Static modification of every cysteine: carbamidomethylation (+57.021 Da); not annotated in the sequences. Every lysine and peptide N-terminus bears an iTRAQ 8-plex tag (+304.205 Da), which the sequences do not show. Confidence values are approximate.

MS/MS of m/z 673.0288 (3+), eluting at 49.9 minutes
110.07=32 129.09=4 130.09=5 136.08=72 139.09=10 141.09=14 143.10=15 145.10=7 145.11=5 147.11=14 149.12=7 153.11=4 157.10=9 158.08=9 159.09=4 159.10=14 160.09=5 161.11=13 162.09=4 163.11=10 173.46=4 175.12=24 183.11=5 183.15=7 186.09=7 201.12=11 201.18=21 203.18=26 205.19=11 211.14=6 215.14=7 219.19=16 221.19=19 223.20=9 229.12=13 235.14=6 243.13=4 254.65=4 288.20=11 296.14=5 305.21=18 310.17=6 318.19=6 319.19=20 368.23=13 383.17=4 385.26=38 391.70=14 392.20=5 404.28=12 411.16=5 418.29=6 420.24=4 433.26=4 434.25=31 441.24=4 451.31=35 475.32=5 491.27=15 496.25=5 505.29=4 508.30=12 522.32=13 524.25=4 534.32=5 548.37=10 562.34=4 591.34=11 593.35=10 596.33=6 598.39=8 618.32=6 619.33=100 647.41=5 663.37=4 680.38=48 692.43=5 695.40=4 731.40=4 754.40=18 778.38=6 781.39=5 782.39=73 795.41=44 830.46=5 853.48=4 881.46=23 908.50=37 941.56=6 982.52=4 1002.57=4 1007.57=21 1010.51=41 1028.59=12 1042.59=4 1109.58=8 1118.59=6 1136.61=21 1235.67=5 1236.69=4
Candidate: EGQYVEVLDSAHPLR
Confidence: 0.99
Lower-ranked matches: nothing close
Molecular formula: C82[13C]7H141N24[15N]O28; Calculated monoisotopic mass: 2016.0583 Da; Precursor error: +3.1 ppm; Explained intensity: 59%; Backbone bonds with an ion: 14 of 14; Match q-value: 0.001; Measured neutral mass: 2016.065 Da
Ion assignments: imm. H 110.07, imm. Y 136.08, y1 175.12, internal-PL-CO 183.15, internal-GQ 186.09, internal-VE-CO 201.12, internal-PL 211.14, internal-VE 229.12, y2 288.20, internal-SAH 296.14, y3-NH3 368.23, y3 385.26, internal-DSAH 411.16, b1 434.25, b2 491.27, y4-NH3 505.29, y4 522.32, a3 591.34, y5 593.35, b3 619.33, y6-NH3 663.37, y6 680.38, a4 754.40, y7-NH3 778.38, b4 782.39, y7 795.41, a5 853.48, b5 881.46, y8 908.50, a6 982.52, y9 1007.57, b6 1010.51, b7 1109.58, y10-H2O 1118.59, y10 1136.61, y11 1235.67

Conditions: Source species: Sus scrofa domesticus. Experimental condition: run type: fraction series; strain: Duroc x Landrace x Large White crossbred; material: longissimus dorsi skeletal muscle; multiplexed diets: control (1.31% lysine), lysine deficiency (0.83% lysine), lysine rescue, pooled reference; fraction: 12. Cleavage enzyme: trypsin. The instrument in this experiment was Orbitrap Fusion; ions were fragmented by HCD.